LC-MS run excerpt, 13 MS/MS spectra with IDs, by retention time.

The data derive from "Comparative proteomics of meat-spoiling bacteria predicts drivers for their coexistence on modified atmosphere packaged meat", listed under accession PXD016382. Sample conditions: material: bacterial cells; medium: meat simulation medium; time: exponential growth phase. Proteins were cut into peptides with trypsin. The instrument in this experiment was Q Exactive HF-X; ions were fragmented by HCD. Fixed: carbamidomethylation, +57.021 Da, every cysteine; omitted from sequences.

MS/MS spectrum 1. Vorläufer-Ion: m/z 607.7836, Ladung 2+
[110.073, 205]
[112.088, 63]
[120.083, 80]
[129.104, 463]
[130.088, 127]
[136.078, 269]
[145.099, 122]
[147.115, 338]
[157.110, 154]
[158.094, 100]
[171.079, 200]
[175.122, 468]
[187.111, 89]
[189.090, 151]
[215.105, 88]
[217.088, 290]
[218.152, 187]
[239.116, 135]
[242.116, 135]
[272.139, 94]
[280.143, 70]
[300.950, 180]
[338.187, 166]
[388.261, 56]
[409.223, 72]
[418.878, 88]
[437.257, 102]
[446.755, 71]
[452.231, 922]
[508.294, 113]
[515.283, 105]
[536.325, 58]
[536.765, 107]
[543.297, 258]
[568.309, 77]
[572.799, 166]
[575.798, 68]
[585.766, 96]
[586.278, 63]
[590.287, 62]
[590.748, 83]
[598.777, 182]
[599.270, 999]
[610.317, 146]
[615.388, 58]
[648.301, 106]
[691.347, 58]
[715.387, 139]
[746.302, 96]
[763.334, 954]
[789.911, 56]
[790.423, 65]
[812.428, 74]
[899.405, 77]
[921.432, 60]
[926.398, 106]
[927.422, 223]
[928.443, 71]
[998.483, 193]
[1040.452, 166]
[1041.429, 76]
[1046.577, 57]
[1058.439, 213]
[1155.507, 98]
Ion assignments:
* 175.122 = y1
* 452.231 = y3
* 648.301 = b6
* 763.334 = b7
* 926.398 = b8
* 1040.452 = b9
* 157.110 = y1-H2O
* 158.094 = y1-NH3
* 272.139 = y2-NH3
* 1041.429 = y9-NH3
* 746.302 = b7-NH3
* 598.777 = p-H2O²⁺
* 599.270 = p-NH3²⁺
* 112.088 = imm(R-NH3)
* 136.078 = imm(Y)
Best candidate: RMATGMDYNR
Match probability: 0.99
Next best: -

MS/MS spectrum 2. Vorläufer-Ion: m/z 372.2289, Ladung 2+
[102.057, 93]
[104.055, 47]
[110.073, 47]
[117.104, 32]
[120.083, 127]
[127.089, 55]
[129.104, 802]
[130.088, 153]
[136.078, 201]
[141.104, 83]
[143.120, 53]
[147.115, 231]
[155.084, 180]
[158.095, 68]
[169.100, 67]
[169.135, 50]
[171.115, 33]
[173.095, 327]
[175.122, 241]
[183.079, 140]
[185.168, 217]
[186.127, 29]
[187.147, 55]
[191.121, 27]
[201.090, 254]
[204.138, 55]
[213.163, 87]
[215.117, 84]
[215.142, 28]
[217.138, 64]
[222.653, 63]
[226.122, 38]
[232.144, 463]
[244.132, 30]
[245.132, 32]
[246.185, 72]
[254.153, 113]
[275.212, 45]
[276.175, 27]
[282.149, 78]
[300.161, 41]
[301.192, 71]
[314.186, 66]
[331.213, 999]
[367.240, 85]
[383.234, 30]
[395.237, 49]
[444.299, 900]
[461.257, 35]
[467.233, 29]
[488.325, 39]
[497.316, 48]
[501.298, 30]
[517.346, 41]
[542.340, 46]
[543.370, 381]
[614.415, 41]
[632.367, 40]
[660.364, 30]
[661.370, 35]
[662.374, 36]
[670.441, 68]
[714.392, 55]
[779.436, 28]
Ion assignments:
* 175.122 = y1
* 232.144 = y2
* 331.213 = y3
* 444.299 = y4
* 222.653 = y4²⁺
* 543.370 = y5
* 201.090 = b2
* 300.161 = b3
* 158.095 = y1-NH3
* 215.117 = y2-NH3
* 314.186 = y3-NH3
* 183.079 = b2-H2O
* 282.149 = b3-H2O
* 395.237 = b4-H2O
* 102.057 = a1
* 173.095 = a2
* 143.120 = internal AV-CO
* 171.115 = internal AV
* 185.168 = internal VI-CO
* 213.163 = internal VI
Best candidate: EAVIVGR
Match probability: 0.99
Next best: -

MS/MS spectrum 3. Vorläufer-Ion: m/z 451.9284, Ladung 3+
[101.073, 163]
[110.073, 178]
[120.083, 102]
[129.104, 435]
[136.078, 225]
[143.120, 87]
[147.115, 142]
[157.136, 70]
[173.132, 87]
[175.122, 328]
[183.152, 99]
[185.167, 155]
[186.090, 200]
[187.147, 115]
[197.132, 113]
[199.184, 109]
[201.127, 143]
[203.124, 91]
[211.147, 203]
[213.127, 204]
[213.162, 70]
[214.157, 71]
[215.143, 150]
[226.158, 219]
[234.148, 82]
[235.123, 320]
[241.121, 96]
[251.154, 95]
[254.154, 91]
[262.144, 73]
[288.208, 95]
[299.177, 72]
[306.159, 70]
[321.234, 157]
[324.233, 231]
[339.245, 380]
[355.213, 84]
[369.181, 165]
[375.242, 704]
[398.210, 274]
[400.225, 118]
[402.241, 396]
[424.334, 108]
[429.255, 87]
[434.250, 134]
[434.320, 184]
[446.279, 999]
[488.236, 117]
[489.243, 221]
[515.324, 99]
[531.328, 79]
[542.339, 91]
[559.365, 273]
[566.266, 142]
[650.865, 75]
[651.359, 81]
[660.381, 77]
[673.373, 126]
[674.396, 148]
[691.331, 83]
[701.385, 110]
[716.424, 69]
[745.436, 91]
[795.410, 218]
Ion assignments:
* 175.122 = y1
* 288.208 = y2
* 375.242 = y3
* 446.279 = y4
* 559.365 = y5
* 674.396 = y6
* 745.436 = y7
* 795.410 = b7
* 398.210 = b7²⁺
* 429.255 = y4-NH3
* 542.339 = y5-NH3
* 213.127 = b2-NH3
* 110.073 = imm(H)
Best candidate: TKHLEADLASIR
Match probability: 0.98
Next best: -

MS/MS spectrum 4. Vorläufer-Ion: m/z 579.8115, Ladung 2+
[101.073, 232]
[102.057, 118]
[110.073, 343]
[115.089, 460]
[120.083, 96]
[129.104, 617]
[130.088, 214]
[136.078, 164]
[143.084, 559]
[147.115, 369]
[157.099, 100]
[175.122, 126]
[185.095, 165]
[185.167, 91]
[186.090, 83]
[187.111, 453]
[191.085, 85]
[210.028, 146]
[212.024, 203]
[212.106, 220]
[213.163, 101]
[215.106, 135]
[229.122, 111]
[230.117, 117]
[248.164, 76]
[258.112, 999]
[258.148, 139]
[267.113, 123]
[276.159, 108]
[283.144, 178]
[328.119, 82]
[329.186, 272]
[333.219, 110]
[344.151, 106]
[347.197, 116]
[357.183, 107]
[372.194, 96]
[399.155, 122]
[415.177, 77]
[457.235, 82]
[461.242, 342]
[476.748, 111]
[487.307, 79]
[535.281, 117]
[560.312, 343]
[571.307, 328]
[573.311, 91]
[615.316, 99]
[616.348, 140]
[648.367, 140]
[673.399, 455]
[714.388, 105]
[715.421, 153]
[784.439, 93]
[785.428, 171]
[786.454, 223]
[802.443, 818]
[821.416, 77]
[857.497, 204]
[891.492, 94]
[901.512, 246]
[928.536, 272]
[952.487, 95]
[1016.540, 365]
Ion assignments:
* 147.115 = y1
* 276.159 = y2
* 347.197 = y3
* 461.242 = y4
* 560.312 = y5
* 673.399 = y6
* 802.443 = y7
* 901.512 = y8
* 1016.540 = y9
* 143.084 = b2
* 258.112 = b3
* 357.183 = b4
* 129.104 = y1-H2O
* 130.088 = y1-NH3
* 258.148 = y2-H2O
* 329.186 = y3-H2O
* 784.439 = y7-H2O
* 115.089 = a2
* 230.117 = a3
* 185.167 = internal LV-CO
* 186.090 = internal NA
* 187.111 = internal DV-CO
* 213.163 = internal LV
* 215.106 = internal DV
* 229.122 = internal VE
* 344.151 = internal DVE
* 457.235 = internal DVEL
* 102.057 = imm(E)
Best candidate: AADVELVNAEK
Match probability: 0.99
Next best: -

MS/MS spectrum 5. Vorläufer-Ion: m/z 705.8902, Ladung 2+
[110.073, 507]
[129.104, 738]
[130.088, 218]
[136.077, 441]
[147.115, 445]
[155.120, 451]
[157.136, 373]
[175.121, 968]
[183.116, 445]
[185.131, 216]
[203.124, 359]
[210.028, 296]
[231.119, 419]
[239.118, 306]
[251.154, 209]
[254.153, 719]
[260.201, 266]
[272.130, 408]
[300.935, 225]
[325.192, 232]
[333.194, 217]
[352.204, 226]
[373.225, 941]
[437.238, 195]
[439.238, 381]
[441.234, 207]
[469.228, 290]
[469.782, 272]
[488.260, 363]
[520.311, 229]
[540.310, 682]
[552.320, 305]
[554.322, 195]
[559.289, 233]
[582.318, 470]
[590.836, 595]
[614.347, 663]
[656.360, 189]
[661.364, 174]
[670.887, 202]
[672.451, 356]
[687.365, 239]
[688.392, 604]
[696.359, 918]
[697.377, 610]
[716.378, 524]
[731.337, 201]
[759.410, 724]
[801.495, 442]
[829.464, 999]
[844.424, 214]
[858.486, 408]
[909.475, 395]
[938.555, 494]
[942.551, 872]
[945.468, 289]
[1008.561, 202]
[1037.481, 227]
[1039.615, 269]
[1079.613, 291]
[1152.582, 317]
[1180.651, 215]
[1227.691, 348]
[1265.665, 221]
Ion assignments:
* 175.121 = y1
* 716.378 = y6
* 829.464 = y7
* 942.551 = y8
* 1079.613 = y9
* 540.310 = y9²⁺
* 1180.651 = y10
* 590.836 = y10²⁺
* 656.360 = y11²⁺
* 231.119 = b2
* 469.228 = b4
* 582.318 = b5
* 552.320 = b10-H2O²⁺
* 203.124 = a2
* 441.234 = a4
* 554.322 = a5
* 697.377 = p-NH3²⁺
* 352.204 = internal THL
* 110.073 = imm(H)
Best candidate: VMTHLIQQGLDR
Match probability: 0.99
Next best: -
Apparently also in the isolation window: ALSTTHEILIASR/2 at m/z 706.41, with b2 185.131, y3 333.194, y6 672.451, y7 801.495, y8 938.555, y11 1227.691

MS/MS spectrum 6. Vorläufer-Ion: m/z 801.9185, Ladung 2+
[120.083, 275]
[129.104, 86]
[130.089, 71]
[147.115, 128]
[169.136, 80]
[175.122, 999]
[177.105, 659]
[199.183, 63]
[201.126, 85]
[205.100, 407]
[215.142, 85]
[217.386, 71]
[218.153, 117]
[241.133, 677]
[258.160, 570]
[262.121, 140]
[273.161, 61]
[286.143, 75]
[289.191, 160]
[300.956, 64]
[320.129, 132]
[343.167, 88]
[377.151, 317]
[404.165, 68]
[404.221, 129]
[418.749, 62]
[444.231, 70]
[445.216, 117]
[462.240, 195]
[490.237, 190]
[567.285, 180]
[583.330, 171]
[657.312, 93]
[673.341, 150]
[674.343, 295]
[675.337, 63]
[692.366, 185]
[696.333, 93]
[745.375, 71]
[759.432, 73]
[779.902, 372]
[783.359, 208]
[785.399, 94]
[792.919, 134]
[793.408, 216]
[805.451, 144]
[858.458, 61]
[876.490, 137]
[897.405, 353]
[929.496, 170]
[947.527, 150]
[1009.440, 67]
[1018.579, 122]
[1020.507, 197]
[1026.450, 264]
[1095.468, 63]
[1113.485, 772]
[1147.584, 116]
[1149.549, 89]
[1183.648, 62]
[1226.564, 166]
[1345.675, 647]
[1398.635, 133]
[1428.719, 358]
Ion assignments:
* 175.122 = y1
* 674.343 = y6
* 745.375 = y7
* 1020.507 = y9
* 1149.549 = y10
* 1345.675 = y12
* 673.341 = y12²⁺
* 258.160 = b2
* 583.330 = b5
* 858.458 = b7
* 929.496 = b8
* 1428.719 = b13
* 404.165 = y3-NH3
* 657.312 = y6-NH3
* 241.133 = b2-NH3
* 792.919 = p-H2O²⁺
* 793.408 = p-NH3²⁺
* 444.231 = internal FQAP
* 120.083 = imm(F)
Best candidate: TRPVEFQAPGVMDR
Match probability: 0.90
Next best: -

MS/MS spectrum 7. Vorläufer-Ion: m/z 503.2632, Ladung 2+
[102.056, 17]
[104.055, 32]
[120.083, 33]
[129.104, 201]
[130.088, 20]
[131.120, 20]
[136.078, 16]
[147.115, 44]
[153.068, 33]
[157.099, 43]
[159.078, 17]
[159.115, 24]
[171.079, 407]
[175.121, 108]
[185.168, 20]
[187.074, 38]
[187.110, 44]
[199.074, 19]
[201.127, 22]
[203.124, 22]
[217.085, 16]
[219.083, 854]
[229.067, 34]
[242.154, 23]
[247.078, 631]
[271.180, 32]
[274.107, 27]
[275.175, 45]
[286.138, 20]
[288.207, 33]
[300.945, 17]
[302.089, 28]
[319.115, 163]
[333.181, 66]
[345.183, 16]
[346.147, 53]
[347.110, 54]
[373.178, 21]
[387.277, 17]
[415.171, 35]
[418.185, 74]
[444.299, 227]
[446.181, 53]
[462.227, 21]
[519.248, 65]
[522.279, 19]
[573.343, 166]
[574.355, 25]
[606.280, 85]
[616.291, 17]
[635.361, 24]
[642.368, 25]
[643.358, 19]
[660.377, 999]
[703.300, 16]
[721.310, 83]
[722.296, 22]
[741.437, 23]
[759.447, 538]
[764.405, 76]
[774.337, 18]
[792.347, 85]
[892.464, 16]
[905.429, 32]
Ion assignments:
* 175.121 = y1
* 288.207 = y2
* 387.277 = y3
* 444.299 = y4
* 573.343 = y5
* 660.377 = y6
* 759.447 = y7
* 247.078 = b2
* 346.147 = b3
* 271.180 = y2-NH3
* 642.368 = y6-H2O
* 741.437 = y7-H2O
* 229.067 = b2-H2O
* 415.171 = b4-H2O
* 219.083 = a2
* 129.104 = internal GV-CO
* 157.099 = internal GV
* 159.078 = internal EG-CO
* 159.115 = internal VS-CO
* 187.074 = internal EG
* 187.110 = internal VS
* 199.074 = internal SE-H2O
* 217.085 = internal SE
* 274.107 = internal SEG
* 373.178 = internal VSEG
* 102.056 = imm(E)
* 104.055 = imm(M)
Best candidate: DMVSEGVLR
Match probability: 0.99
Next best: -

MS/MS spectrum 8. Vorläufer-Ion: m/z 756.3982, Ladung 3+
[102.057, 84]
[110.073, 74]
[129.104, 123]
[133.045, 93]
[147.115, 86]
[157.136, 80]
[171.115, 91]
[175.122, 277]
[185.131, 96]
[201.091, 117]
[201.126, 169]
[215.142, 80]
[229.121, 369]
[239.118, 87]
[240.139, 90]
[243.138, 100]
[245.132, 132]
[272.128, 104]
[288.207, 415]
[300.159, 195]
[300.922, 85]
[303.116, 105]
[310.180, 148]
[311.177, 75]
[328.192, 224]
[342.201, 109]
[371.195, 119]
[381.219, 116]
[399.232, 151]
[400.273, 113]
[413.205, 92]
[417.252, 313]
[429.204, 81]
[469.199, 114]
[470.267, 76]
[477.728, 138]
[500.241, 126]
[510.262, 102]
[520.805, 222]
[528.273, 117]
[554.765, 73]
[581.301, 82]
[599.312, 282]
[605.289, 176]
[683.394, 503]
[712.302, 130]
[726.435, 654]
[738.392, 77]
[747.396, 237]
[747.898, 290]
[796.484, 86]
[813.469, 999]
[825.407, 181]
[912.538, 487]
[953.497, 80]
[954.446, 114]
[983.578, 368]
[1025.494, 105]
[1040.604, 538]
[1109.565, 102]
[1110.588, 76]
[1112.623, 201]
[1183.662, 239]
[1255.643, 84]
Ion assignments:
* 175.122 = y1
* 400.273 = y3
* 683.394 = y6
* 342.201 = y6²⁺
* 796.484 = y7
* 1040.604 = y9
* 520.805 = y9²⁺
* 825.407 = b7
* 413.205 = b7²⁺
* 954.446 = b8
* 477.728 = b8²⁺
* 1025.494 = b9
* 554.765 = b10-H2O²⁺
* 605.289 = b11-H2O²⁺
* 300.159 = internal TTP
* 371.195 = internal ATTP
* 102.057 = imm(E)
* 110.073 = imm(H)
Best candidate: HLM[Oxidation]NEALEATTPFLPADKPR
Match probability: 0.90
Next best: -
Apparently also in the isolation window: EVVAEAVSPAAAAAVR/2 at m/z 755.92, with b2 229.121, b3 328.192, b4 399.232, b5 528.273, b6 599.312, y8 726.435, y9 813.469, y10 912.538, y11 983.578, y12 1112.623, y13 1183.662

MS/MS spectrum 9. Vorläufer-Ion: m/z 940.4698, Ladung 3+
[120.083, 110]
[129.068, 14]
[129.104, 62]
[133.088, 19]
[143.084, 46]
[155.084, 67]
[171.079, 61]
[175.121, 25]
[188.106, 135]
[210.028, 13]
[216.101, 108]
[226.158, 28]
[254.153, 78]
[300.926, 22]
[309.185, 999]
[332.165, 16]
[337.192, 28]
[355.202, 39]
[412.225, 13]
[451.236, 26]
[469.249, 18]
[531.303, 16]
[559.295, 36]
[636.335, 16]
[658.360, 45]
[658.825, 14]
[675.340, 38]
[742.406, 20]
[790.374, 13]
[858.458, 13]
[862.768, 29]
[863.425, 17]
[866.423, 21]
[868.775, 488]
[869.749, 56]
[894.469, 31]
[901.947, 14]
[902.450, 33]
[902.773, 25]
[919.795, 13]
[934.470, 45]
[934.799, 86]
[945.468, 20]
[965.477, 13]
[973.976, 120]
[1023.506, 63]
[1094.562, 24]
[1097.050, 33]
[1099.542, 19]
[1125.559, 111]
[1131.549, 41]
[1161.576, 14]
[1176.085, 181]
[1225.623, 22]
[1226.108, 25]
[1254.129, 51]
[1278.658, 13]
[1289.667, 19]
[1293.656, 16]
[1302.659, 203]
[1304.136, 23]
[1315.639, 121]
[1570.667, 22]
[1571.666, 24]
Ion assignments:
* 175.121 = y1
* 675.340 = y5
* 790.374 = y6
* 1131.549 = y9
* 1315.639 = y11
* 866.423 = y16²⁺
* 901.947 = y17²⁺
* 945.468 = y18²⁺
* 973.976 = y19²⁺
* 1023.506 = y20²⁺
* 1097.050 = y21²⁺
* 1125.559 = y22²⁺
* 1176.085 = y23²⁺
* 1225.623 = y24²⁺
* 1254.129 = y25²⁺
* 1302.659 = y26²⁺
* 868.775 = y26³⁺
* 902.450 = y27³⁺
* 216.101 = b2
* 469.249 = b5
* 965.477 = y19-NH3²⁺
* 1293.656 = y26-H2O²⁺
* 451.236 = b5-H2O
* 188.106 = a2
* 934.470 = p-H2O³⁺
* 934.799 = p-NH3³⁺
* 254.153 = internal PGV
* 355.202 = internal TPGV
* 412.225 = internal PGVTG
* 559.295 = internal PGVTGF
* 120.083 = imm(F)
Best candidate: NTPGVTGFVGSAGSGSKPSPMLDEEIER
Match probability: 0.99
Next best: -

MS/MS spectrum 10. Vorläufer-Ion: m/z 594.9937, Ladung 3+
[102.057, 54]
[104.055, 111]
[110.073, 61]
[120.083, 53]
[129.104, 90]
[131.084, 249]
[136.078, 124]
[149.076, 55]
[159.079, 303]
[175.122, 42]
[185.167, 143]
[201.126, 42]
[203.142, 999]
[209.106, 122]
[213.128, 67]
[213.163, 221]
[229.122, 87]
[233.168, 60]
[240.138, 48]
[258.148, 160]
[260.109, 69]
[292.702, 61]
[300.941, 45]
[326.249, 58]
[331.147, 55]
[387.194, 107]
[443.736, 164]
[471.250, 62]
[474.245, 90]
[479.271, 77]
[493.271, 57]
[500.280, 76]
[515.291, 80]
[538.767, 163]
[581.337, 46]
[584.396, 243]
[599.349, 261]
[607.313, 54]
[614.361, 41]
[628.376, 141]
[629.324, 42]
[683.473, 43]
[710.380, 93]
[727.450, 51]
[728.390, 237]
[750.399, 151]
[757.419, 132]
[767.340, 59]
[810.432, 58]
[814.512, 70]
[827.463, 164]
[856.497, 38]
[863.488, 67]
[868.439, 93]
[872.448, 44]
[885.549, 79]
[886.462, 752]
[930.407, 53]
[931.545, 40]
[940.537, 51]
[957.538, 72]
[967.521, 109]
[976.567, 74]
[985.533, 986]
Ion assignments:
* 175.122 = y1
* 584.396 = y5
* 292.702 = y5²⁺
* 683.473 = y6
* 814.512 = y7
* 885.549 = y8
* 260.109 = b2
* 331.147 = b3
* 104.055 = imm(M)
* 136.078 = imm(Y)
Best candidate: MQALGYAYAMVPAIKR
Match probability: 0.90
Next best: -
Apparently also in the isolation window: SAVEKIEEVLA/2 at m/z 594.34, with b2 159.079, y2 203.142, b3 258.148, b4 387.194, b5 515.291, b6 628.376, b7 757.419, b8 886.462, b9 985.533

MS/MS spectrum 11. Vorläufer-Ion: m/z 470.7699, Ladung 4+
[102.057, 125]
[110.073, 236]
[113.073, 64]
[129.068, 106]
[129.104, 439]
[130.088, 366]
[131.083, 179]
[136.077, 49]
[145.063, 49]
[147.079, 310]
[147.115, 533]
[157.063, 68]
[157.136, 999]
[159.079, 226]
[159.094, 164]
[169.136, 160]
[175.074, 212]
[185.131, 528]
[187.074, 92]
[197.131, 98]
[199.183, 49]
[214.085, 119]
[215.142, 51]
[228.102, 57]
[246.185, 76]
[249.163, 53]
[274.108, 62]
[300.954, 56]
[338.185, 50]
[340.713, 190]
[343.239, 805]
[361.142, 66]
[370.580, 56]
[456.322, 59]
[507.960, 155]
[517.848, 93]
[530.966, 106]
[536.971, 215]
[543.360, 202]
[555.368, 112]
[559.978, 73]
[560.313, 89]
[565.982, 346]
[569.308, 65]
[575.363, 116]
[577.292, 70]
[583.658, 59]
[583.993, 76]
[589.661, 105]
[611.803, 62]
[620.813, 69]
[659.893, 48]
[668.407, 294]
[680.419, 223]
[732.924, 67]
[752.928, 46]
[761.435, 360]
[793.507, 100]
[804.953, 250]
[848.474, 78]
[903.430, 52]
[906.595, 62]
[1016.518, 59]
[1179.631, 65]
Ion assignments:
* 147.115 = y1
* 246.185 = y2
* 343.239 = y3
* 456.322 = y4
* 543.360 = y5
* 680.419 = y6
* 340.713 = y6²⁺
* 793.507 = y7
* 906.595 = y8
* 517.848 = y9²⁺
* 575.363 = y10²⁺
* 668.407 = y11²⁺
* 732.924 = y12²⁺
* 761.435 = y13²⁺
* 507.960 = y13³⁺
* 804.953 = y14²⁺
* 536.971 = y14³⁺
* 848.474 = y15²⁺
* 565.982 = y15³⁺
* 589.661 = y16³⁺
* 185.131 = b2
* 129.104 = y1-H2O
* 130.088 = y1-NH3
* 659.893 = y11-NH3²⁺
* 752.928 = y13-NH3²⁺
* 157.136 = a2
* 131.083 = internal AS-CO
* 145.063 = internal SG
* 147.079 = internal SS-CO
* 157.063 = internal SS-H2O
* 159.079 = internal AS
* 169.136 = internal PV-CO
* 175.074 = internal SS
* 187.074 = internal GE
* 197.131 = internal PV
* 274.108 = internal SGE
* 338.185 = internal LHS
* 361.142 = internal SSGE
* 102.057 = imm(E)
* 110.073 = imm(H)
* 159.094 = imm(W)
Best candidate: LASSGEWDKLLHSIPVK
Match probability: 0.99
Next best: -

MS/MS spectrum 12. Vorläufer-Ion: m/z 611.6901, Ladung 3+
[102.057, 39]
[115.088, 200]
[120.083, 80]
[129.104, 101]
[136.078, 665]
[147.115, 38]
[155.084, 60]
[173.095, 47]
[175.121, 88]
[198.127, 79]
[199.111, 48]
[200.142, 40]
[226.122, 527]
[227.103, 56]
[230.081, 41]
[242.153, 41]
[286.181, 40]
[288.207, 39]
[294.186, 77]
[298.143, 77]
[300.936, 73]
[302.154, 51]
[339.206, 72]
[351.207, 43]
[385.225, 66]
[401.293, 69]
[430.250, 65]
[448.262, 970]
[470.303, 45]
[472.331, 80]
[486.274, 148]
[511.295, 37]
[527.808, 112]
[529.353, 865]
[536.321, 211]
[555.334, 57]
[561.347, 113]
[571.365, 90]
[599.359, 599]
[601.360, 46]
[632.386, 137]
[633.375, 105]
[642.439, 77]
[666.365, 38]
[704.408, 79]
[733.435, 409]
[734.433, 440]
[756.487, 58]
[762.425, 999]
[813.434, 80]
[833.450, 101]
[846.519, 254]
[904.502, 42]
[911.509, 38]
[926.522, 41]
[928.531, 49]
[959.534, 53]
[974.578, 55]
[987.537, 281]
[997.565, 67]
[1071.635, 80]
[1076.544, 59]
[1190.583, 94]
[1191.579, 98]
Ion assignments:
* 147.115 = y1
* 294.186 = y2
* 351.207 = y3
* 448.262 = y4
* 561.347 = y5
* 632.386 = y6
* 733.435 = y7
* 846.519 = y8
* 974.578 = y9
* 1071.635 = y10
* 536.321 = y10²⁺
* 385.225 = b3
* 486.274 = b4
* 599.359 = b5
* 762.425 = b6
* 987.537 = b8
* 129.104 = y1-H2O
* 430.250 = y4-H2O
* 527.808 = y10-NH3²⁺
* 571.365 = a5
* 734.433 = a6
* 155.084 = internal PG
* 173.095 = internal TA
* 198.127 = internal PQ-CO
* 226.122 = internal PQ
* 242.153 = internal QI
* 286.181 = internal ITA
* 302.154 = internal PGF
* 339.206 = internal PQI
* 511.295 = internal PQITA
* 120.083 = imm(F)
* 136.078 = imm(Y)
Best candidate: RLDTIYPQITAIPGFK
Match probability: 0.99
Next best: -
Apparently also in the isolation window: KLLDYAEAGDNIGALLR/3 at m/z 611.34, with y1 175.121, y2 288.207, y3 401.293, b4 470.303, y4 472.331, y5 529.353, y6 642.439, b6 704.408, y7 756.487, b7 833.450, y9 928.531, b10 1076.544, b11 1190.583

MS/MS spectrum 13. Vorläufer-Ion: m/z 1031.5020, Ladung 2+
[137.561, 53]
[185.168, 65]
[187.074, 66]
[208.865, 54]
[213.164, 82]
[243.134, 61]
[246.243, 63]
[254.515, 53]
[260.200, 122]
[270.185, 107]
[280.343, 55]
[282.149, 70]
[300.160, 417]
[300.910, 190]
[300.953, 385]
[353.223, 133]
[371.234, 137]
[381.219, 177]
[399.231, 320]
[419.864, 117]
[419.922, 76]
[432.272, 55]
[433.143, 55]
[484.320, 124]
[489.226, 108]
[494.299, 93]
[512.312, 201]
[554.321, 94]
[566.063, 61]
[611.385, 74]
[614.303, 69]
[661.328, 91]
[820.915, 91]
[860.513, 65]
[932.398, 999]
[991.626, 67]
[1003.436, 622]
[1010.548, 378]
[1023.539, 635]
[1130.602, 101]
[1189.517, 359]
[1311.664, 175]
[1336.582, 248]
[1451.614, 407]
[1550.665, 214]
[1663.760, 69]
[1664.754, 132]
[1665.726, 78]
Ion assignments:
* 489.226 = y4
* 932.398 = y7
* 1003.436 = y8
* 1189.517 = y9
* 1336.582 = y10
* 1451.614 = y11
* 1550.665 = y12
* 1663.760 = y13
* 187.074 = b2
* 300.160 = b3
* 399.231 = b4
* 512.312 = b5
* 611.385 = b6
* 1130.602 = b10
* 282.149 = b3-H2O
* 381.219 = b4-H2O
* 494.299 = b5-H2O
* 371.234 = a4
* 484.320 = a5
* 185.168 = internal LV-CO
* 213.164 = internal LV
* 270.185 = internal GLV
* 1664.754 = y13 iso1
Best candidate: EGLVLVDFWAPWCGPCR
Match probability: 0.99
Next best: -